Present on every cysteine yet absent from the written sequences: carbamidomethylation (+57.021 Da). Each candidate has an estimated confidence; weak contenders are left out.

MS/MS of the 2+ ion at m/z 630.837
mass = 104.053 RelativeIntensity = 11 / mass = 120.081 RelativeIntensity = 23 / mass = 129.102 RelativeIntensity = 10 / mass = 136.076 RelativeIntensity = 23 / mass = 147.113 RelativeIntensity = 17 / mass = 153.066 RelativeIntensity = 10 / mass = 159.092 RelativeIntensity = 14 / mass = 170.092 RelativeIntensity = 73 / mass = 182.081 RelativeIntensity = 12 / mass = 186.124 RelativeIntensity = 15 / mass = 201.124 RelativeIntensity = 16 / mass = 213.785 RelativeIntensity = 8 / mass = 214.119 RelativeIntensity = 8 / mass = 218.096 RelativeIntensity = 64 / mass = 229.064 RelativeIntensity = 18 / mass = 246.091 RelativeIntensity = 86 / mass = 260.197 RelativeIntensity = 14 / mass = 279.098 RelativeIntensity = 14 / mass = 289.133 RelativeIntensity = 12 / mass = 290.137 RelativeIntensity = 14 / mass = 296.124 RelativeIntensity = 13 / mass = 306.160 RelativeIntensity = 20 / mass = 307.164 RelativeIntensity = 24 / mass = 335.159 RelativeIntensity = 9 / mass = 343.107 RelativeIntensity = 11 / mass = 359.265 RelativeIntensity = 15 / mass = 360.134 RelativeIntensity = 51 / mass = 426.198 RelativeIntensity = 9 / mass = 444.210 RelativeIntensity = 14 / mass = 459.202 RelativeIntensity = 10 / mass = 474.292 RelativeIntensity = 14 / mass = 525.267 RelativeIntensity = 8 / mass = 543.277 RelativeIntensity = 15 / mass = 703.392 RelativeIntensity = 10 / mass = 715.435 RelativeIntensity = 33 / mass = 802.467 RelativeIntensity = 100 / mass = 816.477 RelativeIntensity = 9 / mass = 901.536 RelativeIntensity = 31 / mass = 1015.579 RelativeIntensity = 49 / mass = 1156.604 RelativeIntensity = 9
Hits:
  NMNVSGALDVLK (very high, 99%)
PTMs: none
Monoisotopic mass: 1259.6544 Da
Matched intensity: 61%
Bond coverage: 8 of 11
Source protein: Large ribosomal subunit protein uL22 (rplV, Q5ZYN8)
Organism: Legionella pneumophila
Neutral mass: 1259.659 Da
Order not shown by the fragments: N1-M2, G6-L8
Matched peaks: immonium M at 104.053, y1-H2O+ at 129.102, y1+ at 147.113, internal-NV-CO at 186.124, internal-NV at 214.119, a2+ at 218.096, b2-NH3+ at 229.064, b2+ at 246.091, y2+ at 260.197, b3-NH3+ at 343.107, y3+ at 359.265, b3+ at 360.134, b4+ at 459.202, y4+ at 474.292, y7+ at 715.435, y8+ at 802.467, y9+ at 901.536, y10+ at 1015.579

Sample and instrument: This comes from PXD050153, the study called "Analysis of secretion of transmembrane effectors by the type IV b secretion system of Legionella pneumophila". The sample derives from Legionella pneumophila. The protein sample was treated with trypsin for digestion. Instrument: Q Exactive, HCD.